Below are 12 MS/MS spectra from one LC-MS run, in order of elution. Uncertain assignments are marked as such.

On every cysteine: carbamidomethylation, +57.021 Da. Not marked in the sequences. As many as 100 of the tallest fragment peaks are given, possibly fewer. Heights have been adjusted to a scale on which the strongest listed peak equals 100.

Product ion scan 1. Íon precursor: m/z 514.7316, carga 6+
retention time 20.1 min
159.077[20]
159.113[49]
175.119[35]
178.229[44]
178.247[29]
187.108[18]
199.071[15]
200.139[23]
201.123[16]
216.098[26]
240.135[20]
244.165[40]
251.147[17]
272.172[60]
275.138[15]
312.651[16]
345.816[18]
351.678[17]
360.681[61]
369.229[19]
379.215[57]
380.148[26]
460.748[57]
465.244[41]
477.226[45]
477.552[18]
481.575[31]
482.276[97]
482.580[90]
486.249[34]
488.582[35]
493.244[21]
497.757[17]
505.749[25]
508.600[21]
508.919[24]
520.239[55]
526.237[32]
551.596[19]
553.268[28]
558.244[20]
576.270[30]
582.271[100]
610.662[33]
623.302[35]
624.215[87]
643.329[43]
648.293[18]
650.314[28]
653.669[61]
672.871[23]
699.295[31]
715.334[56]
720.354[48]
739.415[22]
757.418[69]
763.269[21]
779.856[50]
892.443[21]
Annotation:
159.077 b2
175.119 y1
351.678 y6-H2O^2
360.681 y6^2
477.226 y12^3
520.239 y13^3
582.271 y15^3
623.302 y5
715.334 y12^2
720.354 y6
779.856 y13^2
Call: SAS(ph)QERSLDEGVSVEGEKEHEPHSSHR
How sure: possible, 45%
Runners-up: SASQERS(ph)LDEGVSVEGEKEHEPHSSHR, unlikely, 30%; S(ph)ASQERSLDEGVSVEGEKEHEPHSSHR, unlikely, 10%
The peaks do not settle the modification site.

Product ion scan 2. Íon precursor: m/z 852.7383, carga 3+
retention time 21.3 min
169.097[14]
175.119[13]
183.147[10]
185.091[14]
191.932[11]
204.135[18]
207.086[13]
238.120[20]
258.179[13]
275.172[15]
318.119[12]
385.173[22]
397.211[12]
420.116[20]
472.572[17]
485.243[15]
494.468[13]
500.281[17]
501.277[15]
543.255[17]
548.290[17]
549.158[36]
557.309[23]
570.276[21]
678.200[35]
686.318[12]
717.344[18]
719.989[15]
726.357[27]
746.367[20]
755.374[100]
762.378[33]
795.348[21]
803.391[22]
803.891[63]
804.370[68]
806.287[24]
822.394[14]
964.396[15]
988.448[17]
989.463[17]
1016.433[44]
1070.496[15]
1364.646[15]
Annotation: nothing assigned
Call: unidentified

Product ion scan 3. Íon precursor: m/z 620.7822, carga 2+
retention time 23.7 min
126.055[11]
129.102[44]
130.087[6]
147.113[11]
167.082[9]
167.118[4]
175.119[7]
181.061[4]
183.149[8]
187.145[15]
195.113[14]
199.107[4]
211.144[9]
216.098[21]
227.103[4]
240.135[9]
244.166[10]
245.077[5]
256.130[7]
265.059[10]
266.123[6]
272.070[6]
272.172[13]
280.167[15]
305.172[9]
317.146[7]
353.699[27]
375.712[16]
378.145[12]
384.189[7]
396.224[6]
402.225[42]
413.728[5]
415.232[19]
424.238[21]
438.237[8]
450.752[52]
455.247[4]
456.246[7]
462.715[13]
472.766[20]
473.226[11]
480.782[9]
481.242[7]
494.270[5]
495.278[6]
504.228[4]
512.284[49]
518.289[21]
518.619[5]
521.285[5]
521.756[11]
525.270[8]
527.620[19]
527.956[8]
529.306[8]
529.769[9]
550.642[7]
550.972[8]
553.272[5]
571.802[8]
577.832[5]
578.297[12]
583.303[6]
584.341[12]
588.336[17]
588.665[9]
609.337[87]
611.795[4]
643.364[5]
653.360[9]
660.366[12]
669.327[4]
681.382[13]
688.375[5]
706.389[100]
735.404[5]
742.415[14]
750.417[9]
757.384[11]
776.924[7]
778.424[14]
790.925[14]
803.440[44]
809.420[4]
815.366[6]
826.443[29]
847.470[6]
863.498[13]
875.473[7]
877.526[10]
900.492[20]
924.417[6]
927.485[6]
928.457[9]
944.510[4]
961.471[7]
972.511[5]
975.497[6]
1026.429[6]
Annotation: nothing assigned
Call: not identified

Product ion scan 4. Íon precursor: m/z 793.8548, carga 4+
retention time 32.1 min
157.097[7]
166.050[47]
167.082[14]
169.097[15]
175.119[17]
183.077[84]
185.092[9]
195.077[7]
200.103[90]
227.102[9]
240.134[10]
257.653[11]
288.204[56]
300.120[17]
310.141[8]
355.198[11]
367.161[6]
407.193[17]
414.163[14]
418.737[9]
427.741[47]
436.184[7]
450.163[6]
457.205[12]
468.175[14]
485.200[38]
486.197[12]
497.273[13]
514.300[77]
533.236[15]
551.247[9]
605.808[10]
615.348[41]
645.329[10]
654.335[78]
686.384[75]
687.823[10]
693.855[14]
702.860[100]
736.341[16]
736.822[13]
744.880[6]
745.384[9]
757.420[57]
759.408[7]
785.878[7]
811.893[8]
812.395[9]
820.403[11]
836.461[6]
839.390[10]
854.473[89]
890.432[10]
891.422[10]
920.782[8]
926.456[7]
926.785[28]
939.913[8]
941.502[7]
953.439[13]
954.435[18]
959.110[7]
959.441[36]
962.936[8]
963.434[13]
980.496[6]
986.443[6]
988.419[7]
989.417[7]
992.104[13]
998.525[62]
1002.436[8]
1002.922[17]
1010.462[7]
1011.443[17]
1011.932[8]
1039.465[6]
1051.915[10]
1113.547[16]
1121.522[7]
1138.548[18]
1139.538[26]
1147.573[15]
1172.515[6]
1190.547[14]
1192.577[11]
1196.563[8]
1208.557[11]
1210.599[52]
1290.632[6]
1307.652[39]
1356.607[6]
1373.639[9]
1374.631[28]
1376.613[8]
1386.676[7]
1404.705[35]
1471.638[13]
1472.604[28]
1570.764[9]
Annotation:
157.097 internal PS-CO
167.082 internal PS-H2O
169.097 internal AP
175.119 y1
183.077 b2-NH3
185.092 internal PS
200.103 b2
227.102 internal PE
240.134 internal PAA
257.653 y4^2
288.204 y2
300.120 internal PSD
310.141 internal PPD
355.198 internal PEK
367.161 b4-NH3
407.193 internal PPPD
414.163 internal PSDN
418.737 y8-H2O^2
427.741 y8^2
485.200 internal PSDNA
497.273 y4-NH3
514.300 y4
551.247 internal PPPDGS
605.808 y12^2
615.348 y5
645.329 y13-H2O^2
654.335 y13^2
686.384 y6
693.855 y14-H2O^2
702.860 y14^2
757.420 y7
836.461 y8-H2O
854.473 y8
941.502 y9
998.525 y10
1039.465 y19^2
1113.547 y11
1210.599 y12
1290.632 y13-NH3
1307.652 y13
1404.705 y14
Call: AQPSDNAPEKGNKS(ph)PS(ph)PPPDGSPAATPEIR
How sure: likely, 70%
Runners-up: AQPS(ph)DNAPEKGNKS(ph)PSPPPDGSPAATPEIR, unlikely, 15%; AQPS(ph)DNAPEKGNKSPS(ph)PPPDGSPAATPEIR, unlikely, 10%
The peaks do not settle the modification site.

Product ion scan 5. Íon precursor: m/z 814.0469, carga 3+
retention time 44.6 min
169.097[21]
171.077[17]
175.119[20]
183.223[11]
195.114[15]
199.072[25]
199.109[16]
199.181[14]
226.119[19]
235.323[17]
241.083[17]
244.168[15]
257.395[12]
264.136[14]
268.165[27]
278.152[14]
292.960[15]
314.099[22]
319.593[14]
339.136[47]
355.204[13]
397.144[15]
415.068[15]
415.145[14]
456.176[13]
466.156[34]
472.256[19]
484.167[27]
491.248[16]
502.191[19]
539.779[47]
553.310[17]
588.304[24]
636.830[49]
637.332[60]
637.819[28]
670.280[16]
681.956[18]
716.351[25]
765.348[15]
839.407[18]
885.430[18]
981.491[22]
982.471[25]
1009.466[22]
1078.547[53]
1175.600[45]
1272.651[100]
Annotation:
175.119 y1
199.072 b2-H3PO4
268.165 internal PAV
314.099 b3-H3PO4
415.145 b4-H3PO4
491.248 y8^2
539.779 y9^2
588.304 y10^2
636.830 y11^2
637.332 y11^2 M+1
981.491 y8
1078.547 y9
1175.600 y10
1272.651 y11
Call: (ac)-S(ph)SDTSPAVVTTPPPPSMPHKER
How sure: possible, 40%
Runners-up: (ac)-SS(ph)DTSPAVVTTPPPPSMPHKER, unlikely, 25%; (ac)-SSDTS(ph)PAVVTTPPPPSMPHKER, unlikely, 10%; (ac)-SSDTSPAVVTT(ph)PPPPSMPHKER, unlikely, 5%
The peaks do not settle the modification site.

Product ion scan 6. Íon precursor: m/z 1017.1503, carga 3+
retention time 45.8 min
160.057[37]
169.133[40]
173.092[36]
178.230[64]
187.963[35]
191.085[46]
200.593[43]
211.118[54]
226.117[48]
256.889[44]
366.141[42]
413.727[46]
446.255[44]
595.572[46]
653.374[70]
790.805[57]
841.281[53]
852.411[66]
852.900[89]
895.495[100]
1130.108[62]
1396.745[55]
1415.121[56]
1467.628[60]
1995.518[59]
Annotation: nothing assigned
Call: no reliable match

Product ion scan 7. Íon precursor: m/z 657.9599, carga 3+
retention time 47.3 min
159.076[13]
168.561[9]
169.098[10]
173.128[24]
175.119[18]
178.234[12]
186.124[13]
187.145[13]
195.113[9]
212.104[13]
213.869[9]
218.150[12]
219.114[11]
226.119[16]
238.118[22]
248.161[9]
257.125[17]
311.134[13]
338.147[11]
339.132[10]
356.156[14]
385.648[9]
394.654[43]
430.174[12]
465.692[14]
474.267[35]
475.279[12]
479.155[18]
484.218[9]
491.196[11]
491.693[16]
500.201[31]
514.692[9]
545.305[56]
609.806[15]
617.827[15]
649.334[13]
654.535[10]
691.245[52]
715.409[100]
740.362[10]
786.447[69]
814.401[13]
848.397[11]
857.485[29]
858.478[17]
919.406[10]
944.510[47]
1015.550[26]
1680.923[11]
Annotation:
159.076 internal AS
169.098 internal AP
218.150 y2
257.125 internal AGQ
356.156 b4-H3PO4
474.267 y5
545.305 y6
691.245 b7-H3PO4
715.409 y8
786.447 y9
857.485 y10
944.510 y11
1015.550 y12
Call: QSS(ph)APAS(ph)PAASAAGLAGQAAK
How sure: possible, 50%
Runners-up: QS(ph)SAPAS(ph)PAASAAGLAGQAAK, possible, 45%
The peaks do not settle the modification site.

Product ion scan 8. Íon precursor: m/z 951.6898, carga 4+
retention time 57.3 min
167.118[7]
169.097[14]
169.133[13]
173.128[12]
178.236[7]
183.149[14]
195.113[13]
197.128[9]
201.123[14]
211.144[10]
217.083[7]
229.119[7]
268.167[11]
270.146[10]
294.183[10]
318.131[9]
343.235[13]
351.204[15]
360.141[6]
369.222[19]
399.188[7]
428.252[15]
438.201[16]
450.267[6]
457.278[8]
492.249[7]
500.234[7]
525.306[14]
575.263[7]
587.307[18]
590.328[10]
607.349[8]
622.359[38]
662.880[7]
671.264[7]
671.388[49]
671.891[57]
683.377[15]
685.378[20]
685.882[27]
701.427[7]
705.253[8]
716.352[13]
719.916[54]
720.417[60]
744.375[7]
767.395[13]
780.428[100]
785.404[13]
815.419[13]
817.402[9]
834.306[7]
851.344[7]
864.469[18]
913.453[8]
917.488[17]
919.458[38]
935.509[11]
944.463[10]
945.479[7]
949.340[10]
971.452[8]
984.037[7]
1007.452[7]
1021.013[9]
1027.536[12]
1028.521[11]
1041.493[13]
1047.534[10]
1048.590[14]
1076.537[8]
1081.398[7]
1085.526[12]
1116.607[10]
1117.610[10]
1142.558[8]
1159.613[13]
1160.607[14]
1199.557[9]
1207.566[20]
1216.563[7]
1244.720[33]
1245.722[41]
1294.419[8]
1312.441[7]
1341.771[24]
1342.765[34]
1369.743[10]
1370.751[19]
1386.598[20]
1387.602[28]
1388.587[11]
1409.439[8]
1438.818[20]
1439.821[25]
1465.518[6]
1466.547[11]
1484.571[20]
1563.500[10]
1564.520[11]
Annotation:
173.128 a2
201.123 b2
268.167 internal PAV
270.146 b3-H2O
294.183 internal VPP
318.131 internal SET
399.188 b4-H2O
500.234 b5-H2O
662.880 y12-NH3^2
671.388 y12^2
671.891 y12^2 M+1
705.253 internal PPVS(ph)ED
719.916 y13^2
720.417 y13^2 M+1
767.395 b8-H2O
785.404 b8
864.469 y7
917.488 y8-H2O
935.509 y8
1048.590 y9
1244.720 y11
1245.722 y11 M+1
1341.771 y12
1342.765 y12 M+1
1438.818 y13
1439.821 y13 M+1
Call: TVSETPAVPPVS(ph)EDEDDDDDATPPPVIAPRPEHTK
How sure: possible, 40%
Runners-up: TVSET(ph)PAVPPVSEDEDDDDDATPPPVIAPRPEHTK, unlikely, 5%; TVS(ph)ETPAVPPVSEDEDDDDDATPPPVIAPRPEHTK, unlikely, 5%; TVSETPAVPPVSEDEDDDDDAT(ph)PPPVIAPRPEHTK, unlikely, 5%
The peaks do not settle the modification site.

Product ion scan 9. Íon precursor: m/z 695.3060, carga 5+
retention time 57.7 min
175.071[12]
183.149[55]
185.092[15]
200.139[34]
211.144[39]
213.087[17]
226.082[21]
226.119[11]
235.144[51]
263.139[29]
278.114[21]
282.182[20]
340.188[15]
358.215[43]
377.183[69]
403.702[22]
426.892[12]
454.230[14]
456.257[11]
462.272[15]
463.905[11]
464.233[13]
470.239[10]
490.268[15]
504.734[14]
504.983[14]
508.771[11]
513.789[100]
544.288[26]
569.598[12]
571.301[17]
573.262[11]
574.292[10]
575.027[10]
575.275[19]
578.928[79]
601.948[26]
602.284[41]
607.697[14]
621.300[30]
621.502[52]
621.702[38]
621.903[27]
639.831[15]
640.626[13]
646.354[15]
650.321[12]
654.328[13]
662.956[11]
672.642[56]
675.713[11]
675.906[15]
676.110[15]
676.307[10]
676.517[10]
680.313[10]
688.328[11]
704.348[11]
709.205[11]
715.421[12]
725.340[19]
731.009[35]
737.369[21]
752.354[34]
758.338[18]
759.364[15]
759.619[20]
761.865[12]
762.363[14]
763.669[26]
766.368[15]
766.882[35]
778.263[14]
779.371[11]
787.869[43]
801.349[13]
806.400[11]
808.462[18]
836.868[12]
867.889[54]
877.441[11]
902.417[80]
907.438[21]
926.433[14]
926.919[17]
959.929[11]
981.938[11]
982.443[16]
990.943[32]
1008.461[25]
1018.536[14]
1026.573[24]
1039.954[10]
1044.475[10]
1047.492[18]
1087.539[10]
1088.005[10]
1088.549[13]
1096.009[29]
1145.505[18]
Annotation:
175.071 b2
358.215 y6^2
426.892 y11^3
456.257 y8-H2O^2
513.789 y9^2
571.301 y10^2
639.831 y11^2
675.713 precursor-H3PO4^5
680.313 b12^2
704.348 y12^2
715.421 y6
737.369 b14-H3PO4^2
761.865 y13^2
762.363 y13^2 M+1
902.417 y16-H3PO4^2
959.929 y17-H3PO4^2
1008.461 y18-H3PO4^2
1026.573 y9
1044.475 y27^3
Call: SSS(ph)PTSHWKPLAPDPS(ph)DDEHDPVDSISRPR
How sure: possible, 60%
Runners-up: SSSPTS(ph)HWKPLAPDPS(ph)DDEHDPVDSISRPR, unlikely, 15%; SSSPT(ph)SHWKPLAPDPS(ph)DDEHDPVDSISRPR, unlikely, 10%
The peaks do not settle the modification site.

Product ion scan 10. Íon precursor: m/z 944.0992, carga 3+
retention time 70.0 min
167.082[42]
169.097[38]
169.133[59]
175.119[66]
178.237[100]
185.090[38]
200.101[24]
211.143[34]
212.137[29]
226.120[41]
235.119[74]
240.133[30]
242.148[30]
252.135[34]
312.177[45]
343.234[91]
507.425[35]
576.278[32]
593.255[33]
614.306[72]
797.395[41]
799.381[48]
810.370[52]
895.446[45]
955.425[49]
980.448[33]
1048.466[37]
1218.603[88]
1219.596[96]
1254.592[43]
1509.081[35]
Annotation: nothing assigned
Call: not identified

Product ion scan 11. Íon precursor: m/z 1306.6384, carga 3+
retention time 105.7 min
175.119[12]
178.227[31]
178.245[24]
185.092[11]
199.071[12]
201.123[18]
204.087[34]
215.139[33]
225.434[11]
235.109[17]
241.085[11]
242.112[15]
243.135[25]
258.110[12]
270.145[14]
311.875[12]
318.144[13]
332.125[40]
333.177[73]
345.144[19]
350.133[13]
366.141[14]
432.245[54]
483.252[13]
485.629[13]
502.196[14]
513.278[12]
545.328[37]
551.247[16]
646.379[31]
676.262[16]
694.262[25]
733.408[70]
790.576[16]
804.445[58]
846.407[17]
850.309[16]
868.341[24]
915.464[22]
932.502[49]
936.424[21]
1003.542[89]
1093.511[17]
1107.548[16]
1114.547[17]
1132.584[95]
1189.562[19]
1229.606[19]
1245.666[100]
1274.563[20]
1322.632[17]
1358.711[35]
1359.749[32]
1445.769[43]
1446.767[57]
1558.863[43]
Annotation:
185.092 internal SP
201.123 internal TV
215.139 internal TL
235.109 internal SF
243.135 internal LE
258.110 internal QE
332.125 b3-H2O
333.177 y3
350.133 b3
432.245 y4
545.328 y5
646.379 y6
676.262 b6-H2O
694.262 b6
733.408 y7
804.445 y8
932.502 y9
1003.542 y10
1132.584 y11
1245.666 y12
1445.769 y14
1446.767 y14 M+1
1558.863 y15
Call: DSFSQESSPSS(ph)PSDLAKLESTVLSILEAQASTLVGEK
How sure: possible, 45%
Runners-up: DSFSQESS(ph)PSSPSDLAKLESTVLSILEAQASTLVGEK, unlikely, 15%; DSFSQESSPSSPS(ph)DLAKLESTVLSILEAQASTLVGEK, unlikely, 10%; DSFSQESSPS(ph)SPSDLAKLESTVLSILEAQASTLVGEK, unlikely, 10%
The peaks do not settle the modification site.

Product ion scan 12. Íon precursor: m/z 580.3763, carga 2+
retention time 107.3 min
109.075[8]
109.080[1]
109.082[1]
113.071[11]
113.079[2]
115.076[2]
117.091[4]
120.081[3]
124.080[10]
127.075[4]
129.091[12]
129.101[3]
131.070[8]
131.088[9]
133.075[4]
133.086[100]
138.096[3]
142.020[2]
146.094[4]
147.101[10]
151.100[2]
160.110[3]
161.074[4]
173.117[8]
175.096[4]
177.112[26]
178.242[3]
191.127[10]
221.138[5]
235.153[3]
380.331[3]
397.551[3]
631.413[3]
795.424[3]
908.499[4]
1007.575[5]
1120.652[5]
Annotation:
120.081 immonium F
Call: KITSKIPFLL
How sure: possible, 60%
Runners-up: none

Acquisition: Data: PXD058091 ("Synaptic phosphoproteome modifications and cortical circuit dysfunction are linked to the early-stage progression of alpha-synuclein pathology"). The sample was taken from Mus musculus. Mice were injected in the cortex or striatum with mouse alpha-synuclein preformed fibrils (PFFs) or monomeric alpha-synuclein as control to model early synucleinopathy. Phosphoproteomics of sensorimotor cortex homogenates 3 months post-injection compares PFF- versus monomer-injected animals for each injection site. Cortex homogenized in ammonium bicarbonate with inhibitors, acetone precipitated, reduced/alkylated (iodoethanol), barocycler trypsin digestion, C18 desalting, PolyMAC phosphopeptide enrichment; nanoLC C18 160-min gradient, Orbitrap Fusion Lumos DDA HCD. Sample conditions: strain: C57; material: sensorimotor cortex homogenate; treatment: monomeric alpha-synuclein (control); time: 3 months post-injection; extract: phosphopeptide enrichment (PolyMAC). Protease used: trypsin. Acquisition details: instrument Orbitrap Fusion Lumos, fragmentation HCD.